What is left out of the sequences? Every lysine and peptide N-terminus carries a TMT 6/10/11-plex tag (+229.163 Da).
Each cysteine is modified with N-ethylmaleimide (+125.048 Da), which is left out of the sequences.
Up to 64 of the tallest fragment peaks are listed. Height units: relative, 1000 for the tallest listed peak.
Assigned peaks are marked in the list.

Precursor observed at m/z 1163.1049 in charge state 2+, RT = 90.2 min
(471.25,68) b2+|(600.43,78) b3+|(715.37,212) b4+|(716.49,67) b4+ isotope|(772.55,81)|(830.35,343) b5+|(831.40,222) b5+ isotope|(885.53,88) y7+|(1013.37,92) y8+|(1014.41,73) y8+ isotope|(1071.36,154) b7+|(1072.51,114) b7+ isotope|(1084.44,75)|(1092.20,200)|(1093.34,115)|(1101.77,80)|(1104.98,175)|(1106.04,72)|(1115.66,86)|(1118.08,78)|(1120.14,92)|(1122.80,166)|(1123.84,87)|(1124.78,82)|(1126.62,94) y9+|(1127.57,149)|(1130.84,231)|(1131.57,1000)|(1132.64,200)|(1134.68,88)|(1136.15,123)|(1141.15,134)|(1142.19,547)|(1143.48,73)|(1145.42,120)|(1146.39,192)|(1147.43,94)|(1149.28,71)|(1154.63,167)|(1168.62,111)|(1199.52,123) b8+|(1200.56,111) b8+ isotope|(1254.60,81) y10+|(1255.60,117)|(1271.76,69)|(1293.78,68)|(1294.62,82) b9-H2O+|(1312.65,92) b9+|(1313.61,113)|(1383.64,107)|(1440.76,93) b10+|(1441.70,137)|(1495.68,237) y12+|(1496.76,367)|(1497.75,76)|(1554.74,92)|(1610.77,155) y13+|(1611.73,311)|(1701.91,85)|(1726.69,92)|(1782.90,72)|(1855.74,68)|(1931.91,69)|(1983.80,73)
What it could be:
#1 IQEDDLQQLQLFTEYGR 0.99
Molecular formula: C100[13C]4H162N25[15N]O34 | Precursor mass error: +4.3 ppm | Bonds covered: 8 of 16 | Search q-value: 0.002 | Source protein: Atlastin-3 (Atl3, Q91YH5) | Precursor neutral mass: 2324.195 Da | Peptide ends: one end was not made by the enzyme | Order not fixed by the main ion series: I1-Q2, L6-Q7, L11-R17

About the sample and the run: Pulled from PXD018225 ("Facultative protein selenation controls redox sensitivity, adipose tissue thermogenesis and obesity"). Taxon: Mus musculus. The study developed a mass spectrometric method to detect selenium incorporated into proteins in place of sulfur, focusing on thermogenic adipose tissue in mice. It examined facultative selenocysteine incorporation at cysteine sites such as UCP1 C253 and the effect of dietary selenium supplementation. The sample was digested using trypsin. Acquisition: CID on LTQ Orbitrap Velos. Fragment m/z values are accurate only to about 0.5.